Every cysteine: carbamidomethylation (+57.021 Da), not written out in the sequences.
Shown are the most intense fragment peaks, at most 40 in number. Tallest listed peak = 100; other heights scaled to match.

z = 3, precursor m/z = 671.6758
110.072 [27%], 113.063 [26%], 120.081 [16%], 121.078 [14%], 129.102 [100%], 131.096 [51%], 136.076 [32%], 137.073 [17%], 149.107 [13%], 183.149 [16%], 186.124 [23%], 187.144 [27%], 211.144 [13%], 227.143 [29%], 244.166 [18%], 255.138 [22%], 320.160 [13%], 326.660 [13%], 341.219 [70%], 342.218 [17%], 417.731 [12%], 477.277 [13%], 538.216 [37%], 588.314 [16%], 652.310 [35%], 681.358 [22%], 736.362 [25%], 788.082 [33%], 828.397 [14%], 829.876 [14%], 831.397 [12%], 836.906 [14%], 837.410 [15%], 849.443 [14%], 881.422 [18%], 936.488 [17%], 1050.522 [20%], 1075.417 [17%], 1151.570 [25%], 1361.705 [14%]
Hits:
- GKGVYM(+15.99)PLTNSLEEHPPK (very strong, 99%)
Mods: oxidation on M6
Mass error: +0.9 ppm
Share of listed intensity explained: 61%
Precursor neutral mass: 2012.006 Da
Peak annotations: 110.072: immonium H; 129.102: y(1)-H2O; 136.076: immonium Y; 183.149: PL-CO internal; 186.124: b(2); 211.144: PL internal; 244.166: y(2); 320.160: GVY internal; 326.660: b(6)++; 341.219: y(3); 342.218: b(4); 588.314: b(6)-CH4SO; 652.310: b(6); 681.358: y(12)++; 736.362: y(6); 828.397: b(15)-NH3++; 836.906: b(15)++; 837.410: b(15)++ isotope; 849.443: y(7); 936.488: y(8); 1050.522: y(9); 1151.570: y(10); 1361.705: y(12)

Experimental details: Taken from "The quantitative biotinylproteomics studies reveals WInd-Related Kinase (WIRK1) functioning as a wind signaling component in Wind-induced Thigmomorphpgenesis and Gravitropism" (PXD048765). The sample under study is from Arabidopsis thaliana. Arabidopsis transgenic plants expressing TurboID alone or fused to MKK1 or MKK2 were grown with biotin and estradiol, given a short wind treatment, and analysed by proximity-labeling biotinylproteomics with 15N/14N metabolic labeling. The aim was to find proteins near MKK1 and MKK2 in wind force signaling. Aerial tissue urea extraction, streptavidin enrichment of biotinylproteins, SDS-PAGE in-gel trypsin digestion, streptavidin enrichment of biotinylpeptides, C18 nanoLC, Orbitrap Fusion Lumos, HCD, data-dependent acquisition. The mass spectrometer used for acquisition was Orbitrap Fusion Lumos.